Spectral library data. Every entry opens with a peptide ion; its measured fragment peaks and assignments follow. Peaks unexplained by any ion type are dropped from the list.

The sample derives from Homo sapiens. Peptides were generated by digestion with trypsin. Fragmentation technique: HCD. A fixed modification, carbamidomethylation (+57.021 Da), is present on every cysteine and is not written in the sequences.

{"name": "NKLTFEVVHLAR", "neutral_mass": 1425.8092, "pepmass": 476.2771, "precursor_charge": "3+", "MZ": [496.298, 595.366, 536.300, 359.239, 823.475, 694.433, 248.653, 226.118, 592.841, 485.776, 221.128, 470.601, 970.546, 120.081, 243.145, 249.123, 356.228, 110.071, 246.156, 175.118, 298.187, 378.165, 733.386, 412.242, 832.454, 277.118, 438.261, 347.721, 187.144, 338.218, 215.139, 1071.590, 339.200, 225.135, 491.250, 604.344, 403.237, 376.186, 251.150, 457.277], "intensity": [999, 639, 465, 448, 400, 388, 377, 346, 339, 325, 294, 271, 248, 226, 209, 202, 196, 179, 157, 146, 146, 134, 131, 128, 126, 121, 109, 105, 98, 97, 97, 93, 86, 71, 69, 55, 54, 53, 50, 46], "annotation": ["y4", "y5", "y9++", "y3", "y7", "y6", "y4++", "b2-NH3", "y10++", "y8++", "int TF-CO", "parent-NH3+++", "y8", "imm F", "b2", "int TF", "b3", "imm H", "y2", "y1", "y5++", "int TFE", "b6", "y7++", "b7", "int FE", "y11+++", "y6++", "int LT-CO", "b3-H2O", "int LT", "y9", "b3-NH3", "b2-H2O", "int LTFE", "b5", "y7-H2O++", "int FEV", "int HL", "b4"]}
Confidence: 99%

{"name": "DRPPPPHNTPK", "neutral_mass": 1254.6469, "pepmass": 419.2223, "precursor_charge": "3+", "MZ": [369.187, 693.366, 233.624, 596.313, 282.150, 272.135, 506.751, 255.108, 244.165, 459.256, 381.214, 456.227, 380.880, 450.208, 790.417, 399.206, 129.102, 492.762, 353.156, 497.746, 413.550, 147.113, 466.241, 441.244, 235.119, 395.713, 675.355, 444.239, 345.212, 226.155, 578.304, 254.161, 563.293, 252.110, 347.185, 442.230, 130.086, 330.675, 413.219, 349.160, 555.780, 797.402, 555.278, 110.072], "intensity": [999, 561, 385, 252, 230, 208, 192, 163, 149, 141, 137, 135, 133, 98, 93, 92, 80, 78, 68, 62, 62, 61, 55, 52, 51, 48, 48, 45, 42, 41, 41, 39, 38, 37, 37, 36, 34, 32, 31, 26, 23, 23, 23, 22], "annotation": ["b3", "y6", "b4++", "y5", "b5++", "b2", "b9++", "b2-NH3", "y2", "y4", "y10+++ M+1", "b8++", "y10+++", "int PHNT", "y7", "b7++", "y1-H2O", "y9++", "int HNT", "b9-H2O++", "parent-NH3+++", "y1", "b4", "y4-H2O", "int PH", "y7++", "y6-H2O", "y8++", "y3", "y2-H2O", "y5-H2O", "int RP", "b5", "int HN", "y6++", "y4-NH3", "y1-NH3", "b6++", "parent-H2O+++", "int PHN", "b10++ M+1", "b7", "b10++", "imm H"]}
Confidence: 99%